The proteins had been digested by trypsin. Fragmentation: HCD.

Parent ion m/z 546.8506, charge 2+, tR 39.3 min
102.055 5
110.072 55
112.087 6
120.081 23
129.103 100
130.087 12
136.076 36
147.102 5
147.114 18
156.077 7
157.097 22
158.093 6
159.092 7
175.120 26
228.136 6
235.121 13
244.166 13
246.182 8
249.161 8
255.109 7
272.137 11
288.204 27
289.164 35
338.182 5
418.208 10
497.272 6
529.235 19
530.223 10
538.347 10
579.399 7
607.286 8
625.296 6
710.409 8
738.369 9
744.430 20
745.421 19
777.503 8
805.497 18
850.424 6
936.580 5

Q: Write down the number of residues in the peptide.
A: 9 amino acid residues.

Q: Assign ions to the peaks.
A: [(102.06, "immonium E"), (112.09, "immonium R-NH3"), (158.09, "y1-NH3+"), (175.12, "y1+"), (288.20, "y2+"), (497.27, "y4-NH3+"), (579.40, "b5+"), (777.50, "a7+"), (805.50, "b7+"), (936.58, "y8+")]

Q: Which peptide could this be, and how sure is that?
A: RILPVPELR
Match probability: 0.99